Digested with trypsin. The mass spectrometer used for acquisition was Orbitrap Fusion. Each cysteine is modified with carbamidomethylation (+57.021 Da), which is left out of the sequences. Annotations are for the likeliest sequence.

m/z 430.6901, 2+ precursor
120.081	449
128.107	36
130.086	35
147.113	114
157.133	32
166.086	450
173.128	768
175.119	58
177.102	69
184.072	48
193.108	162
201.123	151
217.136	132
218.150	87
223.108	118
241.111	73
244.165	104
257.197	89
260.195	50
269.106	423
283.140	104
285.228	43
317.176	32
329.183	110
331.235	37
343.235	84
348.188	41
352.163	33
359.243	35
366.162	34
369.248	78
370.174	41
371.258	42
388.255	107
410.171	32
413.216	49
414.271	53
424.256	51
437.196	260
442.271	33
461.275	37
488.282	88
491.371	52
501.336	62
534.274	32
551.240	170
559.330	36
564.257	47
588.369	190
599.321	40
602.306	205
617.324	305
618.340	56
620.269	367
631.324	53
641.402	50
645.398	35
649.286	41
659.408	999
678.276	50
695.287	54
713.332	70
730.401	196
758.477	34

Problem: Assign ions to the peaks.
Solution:
166.086  y1+ +F
223.108  y2+ +G
269.106  b2+ +HM
366.162  b3+ +P
437.196  b4+ +A
551.240  b5+ +N
695.287  b7+ +SG
241.111  a2+
283.140  int. PAN
370.174  int. PANS
120.081  imm(F)

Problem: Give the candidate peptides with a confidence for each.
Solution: HMPANSGF - near certain

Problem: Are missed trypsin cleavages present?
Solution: None.

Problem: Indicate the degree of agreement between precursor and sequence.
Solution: The theoretical value, m/z 430.6896, yields a relative error of +1.1 ppm.